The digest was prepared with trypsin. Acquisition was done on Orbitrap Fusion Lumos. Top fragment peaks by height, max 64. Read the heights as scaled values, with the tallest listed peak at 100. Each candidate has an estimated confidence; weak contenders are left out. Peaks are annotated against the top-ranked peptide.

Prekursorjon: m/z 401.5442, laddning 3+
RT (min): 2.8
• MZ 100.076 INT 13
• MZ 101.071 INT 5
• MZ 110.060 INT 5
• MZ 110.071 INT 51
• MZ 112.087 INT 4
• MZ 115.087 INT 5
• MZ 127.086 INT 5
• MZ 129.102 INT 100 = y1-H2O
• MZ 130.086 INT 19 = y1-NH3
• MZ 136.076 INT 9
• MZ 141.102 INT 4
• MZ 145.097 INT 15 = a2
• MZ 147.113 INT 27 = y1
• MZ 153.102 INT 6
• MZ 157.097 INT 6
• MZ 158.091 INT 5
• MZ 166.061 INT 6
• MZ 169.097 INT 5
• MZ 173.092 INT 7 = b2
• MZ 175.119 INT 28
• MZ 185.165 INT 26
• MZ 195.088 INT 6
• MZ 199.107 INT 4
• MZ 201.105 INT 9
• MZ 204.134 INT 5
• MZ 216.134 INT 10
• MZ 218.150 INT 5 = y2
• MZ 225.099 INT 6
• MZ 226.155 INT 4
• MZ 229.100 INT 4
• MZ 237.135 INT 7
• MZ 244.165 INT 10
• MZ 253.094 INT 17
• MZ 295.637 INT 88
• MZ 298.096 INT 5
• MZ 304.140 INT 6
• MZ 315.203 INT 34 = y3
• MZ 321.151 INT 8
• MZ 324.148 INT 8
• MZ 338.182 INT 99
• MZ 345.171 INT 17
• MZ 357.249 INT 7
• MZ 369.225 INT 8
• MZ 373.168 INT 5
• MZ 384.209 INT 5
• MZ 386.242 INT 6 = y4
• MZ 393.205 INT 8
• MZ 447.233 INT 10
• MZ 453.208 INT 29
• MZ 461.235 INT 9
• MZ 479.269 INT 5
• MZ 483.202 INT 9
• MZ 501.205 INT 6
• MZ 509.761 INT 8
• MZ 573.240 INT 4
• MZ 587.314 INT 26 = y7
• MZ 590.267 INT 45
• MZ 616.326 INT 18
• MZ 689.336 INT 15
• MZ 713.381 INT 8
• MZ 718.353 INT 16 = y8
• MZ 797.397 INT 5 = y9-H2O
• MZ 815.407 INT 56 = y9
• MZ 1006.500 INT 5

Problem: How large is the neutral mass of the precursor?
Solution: 1201.611 Da [(m/z − 1.00728) × 3].

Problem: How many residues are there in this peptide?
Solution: It has 13 residues.

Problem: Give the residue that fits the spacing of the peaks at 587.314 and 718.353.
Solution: Delta = 131.039; match: methionine (M) (residue mass 131.040).

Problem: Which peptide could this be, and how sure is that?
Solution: ATSKPMGGSAPAK
Certainty: almost certain
Close rivals: none